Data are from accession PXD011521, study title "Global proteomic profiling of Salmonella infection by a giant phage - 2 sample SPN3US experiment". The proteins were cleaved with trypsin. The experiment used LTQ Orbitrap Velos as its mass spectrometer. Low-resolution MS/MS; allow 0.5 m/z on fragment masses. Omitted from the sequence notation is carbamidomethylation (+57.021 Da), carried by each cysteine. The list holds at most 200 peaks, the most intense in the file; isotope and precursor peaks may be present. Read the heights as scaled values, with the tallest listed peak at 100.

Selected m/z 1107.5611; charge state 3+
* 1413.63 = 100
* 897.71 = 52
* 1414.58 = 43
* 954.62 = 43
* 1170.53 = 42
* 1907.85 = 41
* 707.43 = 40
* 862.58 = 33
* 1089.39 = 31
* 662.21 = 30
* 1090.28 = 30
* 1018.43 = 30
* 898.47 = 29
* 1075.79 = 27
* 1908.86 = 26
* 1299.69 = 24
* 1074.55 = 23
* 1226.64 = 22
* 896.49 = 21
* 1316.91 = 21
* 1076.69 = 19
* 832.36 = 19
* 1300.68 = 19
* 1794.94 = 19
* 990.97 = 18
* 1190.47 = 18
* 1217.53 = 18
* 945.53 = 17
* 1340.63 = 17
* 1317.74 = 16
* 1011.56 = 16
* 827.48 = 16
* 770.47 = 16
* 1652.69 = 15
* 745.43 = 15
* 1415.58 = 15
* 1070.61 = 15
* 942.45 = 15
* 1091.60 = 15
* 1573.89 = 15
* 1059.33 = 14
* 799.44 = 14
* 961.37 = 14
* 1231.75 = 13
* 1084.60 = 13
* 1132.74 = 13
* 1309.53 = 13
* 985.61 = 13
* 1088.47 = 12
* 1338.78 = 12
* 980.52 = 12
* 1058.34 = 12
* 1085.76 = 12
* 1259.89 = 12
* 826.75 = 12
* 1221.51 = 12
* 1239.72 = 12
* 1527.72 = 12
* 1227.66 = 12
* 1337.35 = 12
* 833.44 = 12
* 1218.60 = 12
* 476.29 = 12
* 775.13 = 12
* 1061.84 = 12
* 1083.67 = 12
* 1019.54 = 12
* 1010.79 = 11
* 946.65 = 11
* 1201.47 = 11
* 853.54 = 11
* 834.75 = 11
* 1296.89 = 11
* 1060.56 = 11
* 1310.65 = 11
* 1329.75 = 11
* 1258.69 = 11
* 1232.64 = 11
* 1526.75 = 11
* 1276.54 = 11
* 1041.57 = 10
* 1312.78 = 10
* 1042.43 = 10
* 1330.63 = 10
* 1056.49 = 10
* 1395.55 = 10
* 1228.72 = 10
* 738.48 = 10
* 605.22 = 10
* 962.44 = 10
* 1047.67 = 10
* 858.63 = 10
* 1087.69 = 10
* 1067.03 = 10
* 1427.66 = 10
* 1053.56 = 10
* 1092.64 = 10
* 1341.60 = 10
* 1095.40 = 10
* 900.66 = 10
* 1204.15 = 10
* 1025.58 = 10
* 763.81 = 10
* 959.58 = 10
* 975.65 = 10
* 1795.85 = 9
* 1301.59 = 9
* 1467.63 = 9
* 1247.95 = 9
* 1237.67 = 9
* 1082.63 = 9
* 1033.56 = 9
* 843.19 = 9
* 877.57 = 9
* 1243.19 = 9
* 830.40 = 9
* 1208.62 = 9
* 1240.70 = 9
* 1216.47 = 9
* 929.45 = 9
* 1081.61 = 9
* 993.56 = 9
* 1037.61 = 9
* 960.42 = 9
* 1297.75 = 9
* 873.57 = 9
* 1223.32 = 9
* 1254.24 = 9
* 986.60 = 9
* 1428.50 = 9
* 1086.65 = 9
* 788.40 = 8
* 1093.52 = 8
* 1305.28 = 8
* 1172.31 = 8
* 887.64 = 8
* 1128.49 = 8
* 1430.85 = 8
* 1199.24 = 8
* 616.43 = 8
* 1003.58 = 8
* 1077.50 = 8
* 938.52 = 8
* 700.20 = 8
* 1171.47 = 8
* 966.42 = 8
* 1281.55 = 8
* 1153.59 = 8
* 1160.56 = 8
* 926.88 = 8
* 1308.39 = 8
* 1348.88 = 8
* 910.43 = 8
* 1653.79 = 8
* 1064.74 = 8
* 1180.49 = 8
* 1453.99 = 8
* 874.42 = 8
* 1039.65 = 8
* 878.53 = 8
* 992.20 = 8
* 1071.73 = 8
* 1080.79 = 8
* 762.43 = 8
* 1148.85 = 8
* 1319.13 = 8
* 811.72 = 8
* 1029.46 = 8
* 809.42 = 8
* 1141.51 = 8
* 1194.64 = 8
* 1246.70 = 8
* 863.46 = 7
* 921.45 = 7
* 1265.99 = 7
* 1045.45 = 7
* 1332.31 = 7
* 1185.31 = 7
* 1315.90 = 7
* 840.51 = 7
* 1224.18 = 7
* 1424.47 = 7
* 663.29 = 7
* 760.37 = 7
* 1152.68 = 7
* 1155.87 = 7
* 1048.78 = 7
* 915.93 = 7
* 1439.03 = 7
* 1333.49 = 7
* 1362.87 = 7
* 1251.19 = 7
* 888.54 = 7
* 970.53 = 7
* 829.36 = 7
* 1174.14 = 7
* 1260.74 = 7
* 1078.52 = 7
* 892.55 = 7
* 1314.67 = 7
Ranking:
1. QVDDLEELDIGIQAIAAIPVGAAGEGIGESDVR, likely
2. QVDDLEELDLGIQAIAAIPVGAAGEGIGESDVR, unlikely
The I/L forms fit the peaks equally well.
Measured neutral mass: 3319.661 Da
Ion assignments (best match): [(476.29, "y4"), (605.22, "y5"), (662.21, "y6"), (663.29, "y6 isotope"), (700.20, "b6"), (707.43, "y15^2"), (763.81, "y16^2"), (799.44, "y17^2"), (829.36, "b7"), (832.36, "y8"), (833.44, "y8 isotope"), (862.58, "b16^2"), (897.71, "b17^2"), (926.88, "y20^2"), (942.45, "b8"), (954.62, "b18^2"), (961.37, "y9"), (962.44, "y9 isotope"), (990.97, "y21^2"), (1018.43, "y10"), (1019.54, "y10 isotope"), (1029.46, "a9"), (1047.67, "y22^2"), (1089.39, "y11"), (1132.74, "y24^2"), (1160.56, "y12"), (1170.53, "b10"), (1171.47, "b10 isotope"), (1217.53, "y13"), (1218.60, "y13 isotope"), (1246.70, "y26^2"), (1340.63, "b12"), (1341.60, "b12 isotope"), (1413.63, "y15"), (1414.58, "y15 isotope"), (1526.75, "y16"), (1527.72, "y16 isotope"), (1573.89, "b32^2"), (1652.69, "b15"), (1653.79, "b15 isotope"), (1794.94, "b17"), (1795.85, "b17 isotope"), (1907.85, "b18"), (1908.86, "b18 isotope")]